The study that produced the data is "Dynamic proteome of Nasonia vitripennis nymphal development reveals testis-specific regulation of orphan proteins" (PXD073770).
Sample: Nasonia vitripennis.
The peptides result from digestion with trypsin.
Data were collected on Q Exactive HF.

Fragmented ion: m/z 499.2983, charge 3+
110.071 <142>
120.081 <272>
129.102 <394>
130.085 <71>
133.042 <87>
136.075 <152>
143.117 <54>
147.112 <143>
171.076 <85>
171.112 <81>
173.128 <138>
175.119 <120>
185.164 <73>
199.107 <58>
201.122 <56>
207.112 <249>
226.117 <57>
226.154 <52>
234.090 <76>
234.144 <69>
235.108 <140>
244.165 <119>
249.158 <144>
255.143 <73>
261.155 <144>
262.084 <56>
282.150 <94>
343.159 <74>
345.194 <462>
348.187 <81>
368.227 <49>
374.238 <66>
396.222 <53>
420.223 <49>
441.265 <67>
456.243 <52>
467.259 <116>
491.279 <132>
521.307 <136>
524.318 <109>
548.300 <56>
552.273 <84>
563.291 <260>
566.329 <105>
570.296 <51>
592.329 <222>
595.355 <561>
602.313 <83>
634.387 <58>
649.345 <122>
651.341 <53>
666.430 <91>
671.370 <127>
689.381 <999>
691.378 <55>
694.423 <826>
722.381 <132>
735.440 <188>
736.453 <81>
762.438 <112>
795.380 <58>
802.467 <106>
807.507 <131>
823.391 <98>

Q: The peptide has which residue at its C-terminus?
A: It is lysine (K).

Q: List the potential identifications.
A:
  KPAGGIAVLPTGSLSK [99%]

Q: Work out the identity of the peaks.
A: 147.112 is y1, 234.144 is y2, 491.279 is y5, 592.329 is y6, 689.381 is y7, 345.194 is y7++, 802.467 is y8, 226.154 is b2, 524.318 is b6, 595.355 is b7, 694.423 is b8, 807.507 is b9, 129.102 is y1-H2O, 130.085 is y1-NH3, 671.370 is y7-H2O, 566.329 is b13-H2O++, 666.430 is a8, 143.117 is GI-CO internal, 171.112 is GI internal, 173.128 is SL-CO internal, 199.107 is PT internal, 201.122 is SL internal, 226.117 is PAG internal, 343.159 is PTGS internal, 396.222 is PAGGI internal, 456.243 is PTGSL internal, 467.259 is PAGGIA internal
Probably mixed in: C(cam)TTIFIGGK (2+), giving 261.155 is y3, 262.084 is b2, 374.238 is y4, 521.307 is y5, 634.387 is y6, 735.440 is y7